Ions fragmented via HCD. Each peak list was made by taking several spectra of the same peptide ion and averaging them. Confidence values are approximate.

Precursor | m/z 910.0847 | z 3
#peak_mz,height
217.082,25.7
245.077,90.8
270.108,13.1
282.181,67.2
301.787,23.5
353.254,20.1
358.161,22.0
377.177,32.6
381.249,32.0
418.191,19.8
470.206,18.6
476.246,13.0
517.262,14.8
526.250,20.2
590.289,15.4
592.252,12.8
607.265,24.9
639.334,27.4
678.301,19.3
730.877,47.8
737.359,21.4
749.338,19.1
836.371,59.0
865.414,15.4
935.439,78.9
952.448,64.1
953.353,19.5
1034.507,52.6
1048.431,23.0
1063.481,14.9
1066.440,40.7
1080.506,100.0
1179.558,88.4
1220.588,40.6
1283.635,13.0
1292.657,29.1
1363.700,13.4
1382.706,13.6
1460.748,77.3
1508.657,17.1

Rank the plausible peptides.
SGYHFC(cam)GGSLINSQWVVSAAHC(cam)YK, probability 0.99

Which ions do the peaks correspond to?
{"935.439": "y8", "836.371": "y7", "1034.507": "y9", "1066.440": "b10", "1220.588": "y10", "607.265": "y4", "1048.431": "b10-18", "953.353": "b9", "678.301": "y5", "749.338": "y6", "470.206": "y3", "1508.657": "b14", "592.252": "b5"}